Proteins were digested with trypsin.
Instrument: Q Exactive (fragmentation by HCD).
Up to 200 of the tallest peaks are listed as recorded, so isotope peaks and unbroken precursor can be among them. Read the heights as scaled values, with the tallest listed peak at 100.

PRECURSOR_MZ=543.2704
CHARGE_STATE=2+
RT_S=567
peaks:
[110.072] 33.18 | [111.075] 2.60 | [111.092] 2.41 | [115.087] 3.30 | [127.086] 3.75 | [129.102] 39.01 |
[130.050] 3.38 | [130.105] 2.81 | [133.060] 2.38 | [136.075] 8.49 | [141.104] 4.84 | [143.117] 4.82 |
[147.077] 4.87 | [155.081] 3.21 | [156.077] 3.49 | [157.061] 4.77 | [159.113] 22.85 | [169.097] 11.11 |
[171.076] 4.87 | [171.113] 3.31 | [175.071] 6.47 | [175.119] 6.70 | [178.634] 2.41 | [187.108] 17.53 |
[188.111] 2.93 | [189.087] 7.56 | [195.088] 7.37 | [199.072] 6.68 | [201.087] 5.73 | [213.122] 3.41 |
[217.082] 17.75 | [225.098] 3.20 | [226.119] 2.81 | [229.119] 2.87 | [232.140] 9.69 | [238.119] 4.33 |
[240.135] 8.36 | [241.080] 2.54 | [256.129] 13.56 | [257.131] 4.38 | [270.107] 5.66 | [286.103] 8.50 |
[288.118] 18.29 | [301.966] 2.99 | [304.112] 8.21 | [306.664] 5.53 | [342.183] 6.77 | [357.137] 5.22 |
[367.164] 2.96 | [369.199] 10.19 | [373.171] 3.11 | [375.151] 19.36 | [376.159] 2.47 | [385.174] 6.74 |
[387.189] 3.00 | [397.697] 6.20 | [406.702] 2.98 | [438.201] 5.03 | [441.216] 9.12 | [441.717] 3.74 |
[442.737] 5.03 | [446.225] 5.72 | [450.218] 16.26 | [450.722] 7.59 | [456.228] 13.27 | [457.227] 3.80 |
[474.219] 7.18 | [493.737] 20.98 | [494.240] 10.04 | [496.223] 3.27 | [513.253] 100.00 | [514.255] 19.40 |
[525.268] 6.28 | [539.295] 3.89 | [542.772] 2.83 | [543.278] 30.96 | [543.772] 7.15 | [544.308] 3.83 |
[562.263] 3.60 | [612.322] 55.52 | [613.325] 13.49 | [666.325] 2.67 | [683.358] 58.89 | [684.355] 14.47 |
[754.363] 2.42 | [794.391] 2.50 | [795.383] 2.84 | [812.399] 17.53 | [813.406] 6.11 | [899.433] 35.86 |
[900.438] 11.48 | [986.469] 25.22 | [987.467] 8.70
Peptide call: VSSEAVGSHGR
Estimated confidence: 99%
Alternative assignments: nothing close
Formula: C43H72N16O17
Monoisotopic mass: 1084.5261 Da
Bonds covered: 10 of 10
Observed mass: 1084.526 Da
Assignments: 513.253 [y_5], 683.358 [y_7], 612.322 [y_6], 899.433 [y_9], 110.072 [imm H], 986.469 [y_10], 159.113 [a_2], 493.737 [y_10++], 514.255 [y_5 iso1], 375.151 [internal SSEA], 288.118 [internal SEA], 217.082 [internal SE], 187.108 [b_2], 812.399 [y_8], 450.218 [y_9++], 684.355 [y_7 iso1], 256.129 [b_3-H2O], 613.325 [y_6 iso1], 456.228 [y_4], 900.438 [y_9 iso1], 169.097 [b_2-H2O], 369.199 [y_3], 494.240 [y_10++ iso1], 232.140 [y_2], 441.216 [y_9-H2O++], 987.467 [y_10 iso1], 286.103 [internal SSE-H2O], 304.112 [internal SSE], 450.722 [y_9++ iso1], 189.087 [internal SE-CO], 195.088 [internal HG], 474.219 [b_5], 342.183 [y_7++], 385.174 [b_4-H2O], 175.119 [y_1], 199.072 [internal SE-H2O], 175.071 [internal SS], 397.697 [y_8-H2O++], 813.406 [y_8 iso1], 201.087 [internal EA], 446.225 [a_5], 270.107 [internal SEA-H2O], 306.664 [y_6++], 147.077 [internal SS-CO], 143.117 [internal AV-CO], 157.061 [internal SS-H2O], 257.131 [b_3-H2O iso1], 457.227 [y_4 iso1], 441.717 [y_9-H2O++ iso1], 171.113 [internal AV], 496.223 [y_5-NH3], 225.098 [internal SH], 387.189 [internal SEAV], 406.702 [y_8++], 188.111 [b_2 iso1], 111.075 [imm H iso1], 794.391 [y_8-H2O]